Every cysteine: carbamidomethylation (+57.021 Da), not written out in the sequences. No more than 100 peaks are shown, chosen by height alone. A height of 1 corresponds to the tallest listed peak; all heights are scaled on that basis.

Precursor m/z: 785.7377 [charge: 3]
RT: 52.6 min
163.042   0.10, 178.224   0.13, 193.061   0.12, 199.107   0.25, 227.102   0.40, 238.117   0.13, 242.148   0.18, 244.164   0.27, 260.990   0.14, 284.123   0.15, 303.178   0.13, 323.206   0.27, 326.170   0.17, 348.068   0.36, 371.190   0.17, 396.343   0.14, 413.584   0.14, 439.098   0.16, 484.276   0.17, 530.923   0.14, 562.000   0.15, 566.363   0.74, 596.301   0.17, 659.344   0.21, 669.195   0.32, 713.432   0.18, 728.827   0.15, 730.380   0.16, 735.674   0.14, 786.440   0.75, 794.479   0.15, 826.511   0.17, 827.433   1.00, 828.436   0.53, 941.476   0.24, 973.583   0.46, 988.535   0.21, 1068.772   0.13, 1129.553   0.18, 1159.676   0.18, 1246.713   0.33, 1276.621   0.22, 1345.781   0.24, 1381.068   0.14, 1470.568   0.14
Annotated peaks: y9 = 827.433, y9 13C = 828.436, y10 = 941.476, y13 = 1276.621, y7 = 659.344, y12 = 1129.553, b3 = 242.148, b4 = 371.190, b5 = 484.276, y8 = 730.380, internal PAD = 284.123, y3 = 303.178
Match: AVAELPADGGVVFSTNPAGGIEAGR
Match confidence: good
Next best: none
Chemical formula: C102H163N29O35
Calculated monoisotopic mass: 2354.1866 Da
Precursor error: +2.0 ppm
Explained intensity: 30%
Cleavages seen: 10 of 24
Order not fixed by the main ion series: A1-A3, P6-V12, S14-T15, G19-E22, A23-R25

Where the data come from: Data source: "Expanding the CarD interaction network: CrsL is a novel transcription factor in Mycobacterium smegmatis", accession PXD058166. Taxonomy: Mycolicibacterium smegmatis. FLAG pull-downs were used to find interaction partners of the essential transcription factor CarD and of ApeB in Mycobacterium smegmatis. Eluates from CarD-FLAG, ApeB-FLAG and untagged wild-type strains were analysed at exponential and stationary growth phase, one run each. Conditions of this sample: material: cells; genotype: wild type (untagged); time: stationary phase (24 h); medium: Middlebrook 7H9 with 0.2% glycerol and 0.05% Tween 80; extract: anti-FLAG immunoprecipitation eluate. Digestion protease: trypsin. The spectra come from Orbitrap Fusion Lumos, and fragmentation was by HCD.